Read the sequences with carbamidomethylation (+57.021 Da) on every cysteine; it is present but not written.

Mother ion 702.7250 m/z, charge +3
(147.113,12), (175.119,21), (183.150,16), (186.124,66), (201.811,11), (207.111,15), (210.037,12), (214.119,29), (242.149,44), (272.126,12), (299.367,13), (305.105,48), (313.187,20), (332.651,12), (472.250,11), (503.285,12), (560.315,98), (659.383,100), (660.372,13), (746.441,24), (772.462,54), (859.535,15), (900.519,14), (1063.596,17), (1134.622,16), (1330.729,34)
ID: AAVVSMAQTIAYQLVGTNIR, 90%
PTMs: none
Precursor error: +10.8 ppm
Matched intensity: 55%
Cleavages seen: 9 of 19
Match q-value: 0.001
Protein: Uncharacterized protein (SMACR_04100, A0A8S8ZIG9)
Protein positions: 206-225
Organism: Sordaria macrospora
Neutral mass: 2105.153 Da
Annotation:
y1 175.119
b3 242.149
y4 503.285
y5 560.315
y6 659.383
y7 772.462
y8 900.519
y9 1063.596
y10 1134.622
y12-H2O 1330.729

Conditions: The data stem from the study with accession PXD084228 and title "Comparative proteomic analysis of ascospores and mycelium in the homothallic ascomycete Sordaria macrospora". The sample derives from Sordaria macrospora. The sample: genotype: wild type; medium: SWG medium. The digestion used trypsin. Instrument used: Q Exactive HF. Fragmentation used: HCD.